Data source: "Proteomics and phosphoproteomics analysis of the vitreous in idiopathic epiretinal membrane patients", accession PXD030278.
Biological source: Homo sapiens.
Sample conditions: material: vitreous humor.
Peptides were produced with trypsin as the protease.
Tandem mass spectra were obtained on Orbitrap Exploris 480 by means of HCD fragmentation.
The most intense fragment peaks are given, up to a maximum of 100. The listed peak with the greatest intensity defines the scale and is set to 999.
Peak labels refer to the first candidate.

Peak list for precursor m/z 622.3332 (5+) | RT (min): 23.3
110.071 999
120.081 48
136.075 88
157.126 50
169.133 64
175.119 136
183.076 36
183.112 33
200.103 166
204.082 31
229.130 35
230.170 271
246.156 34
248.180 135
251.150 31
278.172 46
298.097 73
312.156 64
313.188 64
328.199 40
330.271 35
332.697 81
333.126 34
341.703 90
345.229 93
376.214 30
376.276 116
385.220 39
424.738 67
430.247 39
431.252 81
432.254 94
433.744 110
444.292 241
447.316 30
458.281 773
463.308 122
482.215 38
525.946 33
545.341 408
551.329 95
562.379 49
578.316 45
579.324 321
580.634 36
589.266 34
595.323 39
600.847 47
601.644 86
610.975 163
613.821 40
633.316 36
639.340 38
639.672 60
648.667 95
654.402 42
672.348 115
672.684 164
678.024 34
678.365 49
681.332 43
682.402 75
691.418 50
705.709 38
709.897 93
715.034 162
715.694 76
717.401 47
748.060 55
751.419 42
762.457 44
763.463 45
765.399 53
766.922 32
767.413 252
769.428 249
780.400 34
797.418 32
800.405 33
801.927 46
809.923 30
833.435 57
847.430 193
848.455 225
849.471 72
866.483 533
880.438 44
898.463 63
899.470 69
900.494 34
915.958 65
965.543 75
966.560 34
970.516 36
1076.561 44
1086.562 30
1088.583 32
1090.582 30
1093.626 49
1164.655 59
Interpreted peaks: 175.119: y1 +R, 246.156: y2 +A, 345.229: y3 +V, 444.292: y4 +V, 545.341: y5 +T, 682.402: y6 +H, 341.703: y6++, 866.483: y8 +PS, 433.744: y8++, 965.543: y9 +V, 1164.655: y11 +AQ, 458.281: b1 +[TMT6plex]-K[Succinyl], 278.172: b2++ +P, 654.402: b3 +V, 769.428: b4 +D, 385.220: b4++, 898.463: b5 +E, 709.897: b7++ +YK[TMT6plex], 767.413: b8++ +D, 847.430: b9++ +C[Carbamidomethyl], 915.958: b10++ +H, 610.975: b10+++, 648.667: b11+++ +L, 672.348: b12+++ +A, 715.034: b13+++ +Q, 748.060: b14+++ +V, 780.400: b15+++ +P, 229.130: y2-NH3, 328.199: y3-NH3, 332.697: y6-H2O++, 424.738: y8-H2O++, 751.419: b4-H2O, 376.214: b4-H2O++, 200.103: internal-AQ, 251.150: internal-HL, 298.097: internal-C[Carbamidomethyl]H, 312.156: internal-PVD, 313.188: internal-LAQ, 482.215: internal-C[Carbamidomethyl]HLA, 765.399: internal-DEYK[TMT6plex], 110.071: immonium H, 136.075: immonium Y, 230.170: tag ion, 672.684: b12+++ isotope, 899.470: b5 isotope
Rank 1: [TMT6plex]-K[Succinyl]PVDEYK[TMT6plex]DC[Carbamidomethyl]HLAQVPSHTVVAR
Confidence in the match: fairly high, 90%
Alternative assignments: none found
Calculated monoisotopic mass: 3106.6275 Da
Intensity explained: 68%
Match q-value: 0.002
Protein: Serotransferrin (TF, P02787)
Position in protein: 252-273
Observed mass: 3106.630 Da